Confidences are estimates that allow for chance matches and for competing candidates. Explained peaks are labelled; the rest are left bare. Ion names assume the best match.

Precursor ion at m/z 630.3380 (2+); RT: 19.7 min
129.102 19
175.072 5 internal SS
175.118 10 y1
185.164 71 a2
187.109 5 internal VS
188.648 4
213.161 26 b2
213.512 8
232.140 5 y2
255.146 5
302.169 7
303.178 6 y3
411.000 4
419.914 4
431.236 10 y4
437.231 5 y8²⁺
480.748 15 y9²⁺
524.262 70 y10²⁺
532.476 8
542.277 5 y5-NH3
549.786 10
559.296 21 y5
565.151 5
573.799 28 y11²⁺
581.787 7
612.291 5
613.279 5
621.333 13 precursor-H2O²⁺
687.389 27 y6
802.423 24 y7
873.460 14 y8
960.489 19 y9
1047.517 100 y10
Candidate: LVSSADKQQAGR - almost certain, 99%
Modified residues: none
Precursor mass error: -1.2 ppm
Explained intensity: 84%
Backbone bonds with an ion: 11 of 11
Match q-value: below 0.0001
Protein match: Transmembrane and coiled-coil domain protein 3 (Tmcc3, Q8R310)
Location: 99-110
Precursor neutral mass: 1258.661 Da
Stretches of unproven order: none

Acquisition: Source species: Mus musculus. Experimental condition: genotype: wild type; material: lung; extract: integral membrane fraction (carbonate-extracted); time: adult. Peptides were produced with trypsin as the protease.